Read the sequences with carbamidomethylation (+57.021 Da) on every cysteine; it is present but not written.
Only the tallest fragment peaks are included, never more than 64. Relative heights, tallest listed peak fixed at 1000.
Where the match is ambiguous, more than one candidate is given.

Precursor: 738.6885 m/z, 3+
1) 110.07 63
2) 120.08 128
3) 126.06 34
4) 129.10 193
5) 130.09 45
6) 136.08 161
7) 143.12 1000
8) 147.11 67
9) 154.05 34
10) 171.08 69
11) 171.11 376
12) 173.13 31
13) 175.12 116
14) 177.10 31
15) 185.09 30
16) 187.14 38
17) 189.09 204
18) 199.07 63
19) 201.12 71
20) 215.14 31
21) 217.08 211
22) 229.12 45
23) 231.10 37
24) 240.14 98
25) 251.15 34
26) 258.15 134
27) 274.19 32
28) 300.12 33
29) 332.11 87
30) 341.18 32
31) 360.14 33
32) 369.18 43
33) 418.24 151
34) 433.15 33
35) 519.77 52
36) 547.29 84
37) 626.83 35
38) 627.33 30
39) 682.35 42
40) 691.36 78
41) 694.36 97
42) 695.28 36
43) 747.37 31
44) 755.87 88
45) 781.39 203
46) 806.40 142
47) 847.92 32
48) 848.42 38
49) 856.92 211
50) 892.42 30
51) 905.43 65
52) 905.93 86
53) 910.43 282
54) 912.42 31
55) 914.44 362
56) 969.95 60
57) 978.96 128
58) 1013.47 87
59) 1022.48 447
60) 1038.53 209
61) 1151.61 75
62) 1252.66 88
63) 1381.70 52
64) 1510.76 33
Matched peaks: -
Proposed peptides: unidentified

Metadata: The sample derives from Homo sapiens. Proteins were cut into peptides with trypsin. Run on Q Exactive, fragmented with HCD.